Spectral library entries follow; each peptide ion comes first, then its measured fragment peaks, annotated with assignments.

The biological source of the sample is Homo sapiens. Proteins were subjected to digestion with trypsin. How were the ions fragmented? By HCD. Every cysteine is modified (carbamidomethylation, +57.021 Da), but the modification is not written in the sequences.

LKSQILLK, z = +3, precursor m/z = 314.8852
129.103 [999] "y1-H2O"
130.087 [468] "y1-NH3"
147.114 [888] "y1"
181.062 [28]
187.145 [45] "y3 2+"
197.130 [36]
197.166 [73]
198.124 [34] "KS-H2O internal"
199.182 [262] "IL-CO internal"
206.632 [45]
215.146 [63]
216.099 [260] "SQ internal"
216.133 [59] "KS internal"
225.160 [42] "b2-NH3"
226.119 [31]
227.177 [142] "IL internal"
233.162 [33]
242.188 [276] "b2"
254.170 [69]
260.198 [675] "y2"
263.175 [410]
270.183 [39]
271.688 [99]
284.011 [40]
284.162 [82]
293.224 [110]
309.155 [31]
311.209 [43] "b3-H2O"
327.168 [39]
329.183 [137] "SQI internal"
329.221 [51] "b3"
337.152 [48]
344.195 [41] "KSQ internal"
346.246 [30]
354.179 [76]
355.161 [72]
357.215 [42]
372.190 [166]
373.283 [580] "y3"
394.245 [41]
398.252 [29]
406.768 [162] "y7-NH3 2+"
412.258 [182]
415.280 [242] "y7 2+"
422.242 [69]
429.284 [56] "a4"
439.269 [60] "b4-H2O"
440.253 [165] "b4-NH3"
442.265 [59] "SQIL internal"
457.279 [260] "b4"
468.251 [37]
485.275 [59]
486.368 [122] "y4"
525.343 [46]
535.327 [48]
542.369 [58] "a5"
552.356 [30] "b5-H2O"
553.339 [123] "b5-NH3"
570.365 [139] "b5"
597.398 [65] "y5-NH3"
614.428 [32] "y5"
683.448 [55] "b6"
684.441 [54]
701.459 [245] "y6"
Confidence: confident, 99%

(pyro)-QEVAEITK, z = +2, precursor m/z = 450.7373
129.066 [15]
129.102 [75] "y1-H2O"
130.050 [15]
130.086 [73] "y1-NH3"
143.118 [46] "VA-CO internal"
147.113 [148] "y1"
167.082 [18]
171.113 [78] "VA internal"
184.061 [17]
195.077 [83]
201.087 [195] "AE internal"
212.140 [10]
213.087 [81] "a2"
215.139 [38] "IT internal"
223.071 [23] "b2-H2O"
230.150 [67] "y2-H2O"
241.082 [181] "b2"
248.161 [321] "y2"
294.145 [28]
300.155 [80] "EVA internal"
312.155 [230] "a3"
314.171 [29] "AEI internal"
322.140 [22] "b3-H2O"
326.171 [15]
330.700 [24] "y6 2+"
340.151 [493] "b3"
343.235 [20] "y3-H2O"
361.245 [444] "y3"
383.193 [35] "a4"
393.176 [11] "b4-H2O"
397.208 [11]
411.188 [162] "b4"
415.218 [30] "AEIT internal"
472.277 [110] "y4-H2O"
490.287 [510] "y4"
525.306 [12]
540.232 [57] "b5"
543.314 [36] "y5-H2O"
561.325 [999] "y5"
660.393 [242] "y6"
754.359 [11] "b7"
Confidence: confident, 99%

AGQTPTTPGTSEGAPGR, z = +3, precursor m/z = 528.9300
129.066 [59] "b2"
129.103 [39]
136.076 [29]
145.061 [28]
155.082 [44] "PG internal"
167.082 [26]
171.114 [35] "TP-CO internal"
173.092 [16]
175.120 [71] "y1"
181.098 [96] "TP-H2O internal"
185.093 [40]
186.088 [42] "GQ internal"
189.088 [41] "TS internal"
199.072 [26] "SE-H2O internal"
199.109 [35] "TP internal"
212.104 [61] "QT-H2O internal"
213.088 [64]
217.082 [52] "SE internal"
230.114 [34] "QT internal"
232.142 [38] "y2"
238.120 [38] "TPG-H2O internal"
256.130 [63] "TPG internal"
257.125 [105] "b3"
282.146 [128] "TPT-H2O internal"
300.157 [33] "TPT internal"
309.158 [27]
312.167 [72] "y3-NH3"
313.150 [64]
325.152 [16]
329.194 [359] "y3"
340.164 [64] "b4-H2O"
341.148 [40] "b4-NH3"
354.179 [29]
358.173 [268] "b4"
400.232 [134] "y4"
454.197 [39]
455.727 [47] "y10-H2O 2+"
457.253 [999] "y5"
464.729 [131] "y10 2+"
472.207 [43] "PGTSE internal"
519.239 [40]
538.268 [30] "b6-H2O"
547.287 [28]
555.796 [135]
568.289 [29] "y6-H2O"
586.298 [199] "y6"
605.320 [41]
614.308 [34] "y13 2+"
614.805 [34] "y13 2+ isotope"
621.308 [52]
622.298 [29]
632.325 [36]
639.313 [155] "b7-H2O"
657.325 [45] "b7"
673.330 [136] "y7"
733.368 [16]
754.350 [25]
771.362 [28]
774.380 [27] "y8"
831.411 [33]
862.421 [29]
894.437 [30] "b10-H2O"
910.452 [63]
928.452 [113] "y10"
Confidence: probable, 90%

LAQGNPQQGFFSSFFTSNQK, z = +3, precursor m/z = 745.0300
120.081 [999] "imm F"
129.103 [106] "y1-H2O"
130.066 [83]
130.086 [70] "y1-NH3"
136.075 [65]
143.118 [72]
147.112 [75] "y1"
159.092 [540]
175.121 [85]
185.093 [82]
185.128 [71] "b2"
187.087 [75]
207.114 [84]
226.119 [178] "PQ internal"
300.129 [69] "QGN internal"
304.128 [71]
330.144 [100] "SNQ internal"
348.154 [75]
354.178 [139] "y6-NH3 2+"
389.216 [113] "y3"
447.224 [76]
447.728 [86]
467.225 [128] "b5-NH3"
476.251 [242] "y4"
484.254 [238] "b5"
530.278 [89]
558.268 [69] "PQQGF internal"
566.312 [163]
566.804 [62]
577.296 [414] "y5"
621.286 [98]
633.303 [95]
643.310 [250]
706.347 [71] "y6-H2O"
709.364 [84] "b7"
724.365 [483] "y6"
733.074 [185]
766.376 [87]
768.347 [161]
807.416 [67]
823.883 [128]
832.143 [144]
837.408 [75]
839.391 [397]
871.436 [256] "y7"
875.917 [73]
877.410 [72] "b9-NH3"
880.431 [80]
894.440 [172] "b9"
938.459 [210]
939.446 [78]
958.464 [271] "y8"
963.500 [72]
1014.237 [76]
1041.514 [176] "b10"
1042.501 [62]
1045.500 [363] "y9"
1101.526 [113]
1131.618 [218]
1134.566 [96]
1188.568 [97] "b11"
1189.553 [65]
1192.565 [216] "y10"
1285.608 [113]
Confidence: confident, 99%